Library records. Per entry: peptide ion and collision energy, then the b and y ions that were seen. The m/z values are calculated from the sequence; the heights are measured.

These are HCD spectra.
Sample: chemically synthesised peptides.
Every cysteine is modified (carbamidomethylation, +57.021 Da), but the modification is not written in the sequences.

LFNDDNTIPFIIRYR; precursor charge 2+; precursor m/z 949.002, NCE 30
  646.877, 100 y10^2
  704.391, 69 y11^2
  964.573, 32 y7
  175.119, 18 y1
  482.790, 8 y7^2
  892.460, 8 y14^2
  818.926, 7 y13^2
  338.182, 6 y2
  820.347, 3 b7
  539.332, 3 y8^2
  761.904, 3 y12^2
  605.257, 3 b5
  589.856, 2 y9^2
  1407.774, 2 y11
  490.230, 2 b4
  720.452, 2 y5

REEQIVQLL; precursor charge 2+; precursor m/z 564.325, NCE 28
  883.463, 100 b7
  755.405, 55 b6
  656.336, 48 b5
  132.102, 48 y1
  245.186, 32 y2
  378.206, 17 b6^2
  543.252, 12 b4
  328.672, 10 b5^2
  442.235, 8 b7^2
  498.777, 6 b8^2
  373.245, 5 y3
  272.130, 2 b4^2

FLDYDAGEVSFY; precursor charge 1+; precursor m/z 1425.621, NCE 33
  376.187, 100 b3
  261.160, 36 b2
  654.277, 29 b5
  911.378, 16 b8
  725.314, 14 b6
  782.336, 13 b7
  329.150, 10 y2
  539.250, 9 b4
  182.081, 4 y1
  416.182, 4 y3
  1010.447, 2 b9

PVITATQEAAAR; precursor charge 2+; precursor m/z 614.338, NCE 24
  197.128, 100 b2
  918.464, 81 y9
  1031.548, 71 y10
  310.213, 44 b3
  746.379, 40 y7
  817.416, 37 y8
  516.278, 17 y10^2
  645.331, 15 y6
  175.119, 15 y1
  411.260, 13 b4
  482.297, 11 b5

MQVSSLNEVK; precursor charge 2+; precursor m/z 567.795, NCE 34
  260.106, 100 b2
  776.415, 76 y7
  875.483, 76 y8
  147.113, 29 y1
  489.267, 22 y4
  689.383, 19 y6
  246.181, 18 y2
  602.351, 13 y5
  359.175, 8 b3
  375.224, 8 y3
  1003.542, 7 y9

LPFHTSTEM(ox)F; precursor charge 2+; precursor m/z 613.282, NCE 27
  913.441, 100 b8
  313.122, 77 y2
  530.742, 65 b9^2
  1060.477, 50 b9
  166.086, 49 y1
  457.224, 45 b8^2
  556.740, 29 y9^2
  1112.472, 19 y9
  596.319, 16 b5
  784.399, 14 b7
  495.271, 14 b4
  1015.419, 14 y8
  211.144, 11 b2
  683.351, 8 b6
  868.351, 5 y7
  442.164, 4 y3
  358.213, 4 b3
  543.212, 3 y4
  731.292, 3 y6
  630.244, 3 y5
  392.703, 2 b7^2

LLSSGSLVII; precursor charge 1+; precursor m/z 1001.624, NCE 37
  227.175, 100 b2
  545.293, 67 b6
  314.207, 38 b3
  458.261, 36 b5
  245.186, 22 y2
  658.377, 17 b7

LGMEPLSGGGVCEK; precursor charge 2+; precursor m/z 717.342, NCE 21
  1003.488, 100 y10
  431.196, 50 b4
  502.247, 17 y10^2
  793.351, 16 y8
  706.319, 15 y7
  566.769, 8 y11^2
  302.153, 8 b3
  728.365, 8 b7
  632.289, 8 y12^2
  1132.530, 7 y11
  641.333, 6 b6
  436.186, 6 y3
  660.800, 5 y13^2
  906.435, 5 y9
  649.297, 4 y6
  785.386, 3 b8
  998.498, 3 b11
  1320.592, 2 y13
  528.249, 2 b5
  1287.571, 2 b13
  276.155, 1 y2
  171.113, 1 b2
  147.113, 1 y1
  592.276, 1 y5

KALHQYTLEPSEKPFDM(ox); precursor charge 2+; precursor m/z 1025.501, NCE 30
  525.201, 100 y4
  1084.579, 66 b9
  966.424, 35 y8
  942.978, 32 b16^2
  450.282, 27 b4
  955.536, 21 b8
  578.341, 18 b5
  281.080, 17 y2
  741.404, 14 b6
  653.296, 14 y5
  869.393, 12 y14^2
  885.465, 11 b15^2
  842.452, 11 b7
  1525.801, 9 b13
  1397.706, 8 b12
  961.454, 8 y16^2
  763.404, 7 b13^2
  811.930, 6 b14^2
  1095.466, 6 y9
  925.935, 5 y15^2
  428.149, 5 y3
  1309.598, 5 y11
  1208.550, 4 y10
  313.223, 4 b3
  1472.661, 4 y12
  699.357, 3 b12^2
  166.053, 3 y1
  1268.663, 3 b11
  782.339, 2 y6
  542.793, 2 b9^2
  634.835, 1 b11^2

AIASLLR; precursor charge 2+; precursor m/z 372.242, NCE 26
  559.356, 100 y5
  185.128, 18 b2
  488.319, 17 y4
  175.119, 5 y1
  401.287, 4 y3
  256.166, 2 b3
  672.440, 2 y6
  288.203, 2 y2
  343.198, 1 b4
  336.724, 1 y6^2

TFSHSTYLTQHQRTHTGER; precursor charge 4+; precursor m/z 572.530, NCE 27
  680.332, 100 y17^3
  561.282, 42 y9^2
  675.835, 33 y11^2
  907.948, 29 y15^2
  651.321, 29 y16^3
  625.311, 23 y10^2
  492.752, 22 y8^2
  605.635, 20 y15^3
  249.123, 13 b2
  576.624, 13 y14^3
  824.357, 12 b7
  732.377, 12 y12^2
  729.354, 11 y18^3
  450.892, 11 y11^3
  937.441, 10 b8
  813.908, 6 y13^2
  864.432, 6 y14^2
  175.119, 6 y1
  374.523, 6 y9^3
  336.155, 5 b3
  609.296, 5 b15^3

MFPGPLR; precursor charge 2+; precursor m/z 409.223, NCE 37
  539.330, 100 y5
  442.277, 65 y4
  175.119, 24 y1
  385.256, 22 y3
  270.169, 19 y5^2
  686.398, 3 y6
  288.203, 2 y2
  279.116, 2 b2
  221.642, 1 y4^2
  343.703, 1 y6^2

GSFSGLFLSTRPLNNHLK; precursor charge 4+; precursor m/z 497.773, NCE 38
  590.333, 100 y10^2
  646.875, 65 y11^2
  147.113, 48 y1
  720.410, 46 y12^2
  260.197, 28 y2
  145.061, 26 b2
  835.478, 18 y7
  546.817, 13 y9^2
  397.256, 11 y3
  292.129, 11 b3
  625.342, 11 y5
  921.487, 9 b17^2
  848.978, 7 y15^2
  511.299, 7 y4
  805.462, 6 y14^2
  1179.659, 5 y10

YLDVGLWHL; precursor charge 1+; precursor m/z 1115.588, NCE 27
  269.161, 100 y2
  984.494, 87 b8
  455.240, 75 y3
  724.414, 52 y6
  625.346, 41 y5
  847.435, 41 b7
  661.356, 34 b6
  839.441, 22 y7
  548.271, 20 b5
  392.182, 14 b3
  568.324, 10 y4
  491.250, 4 b4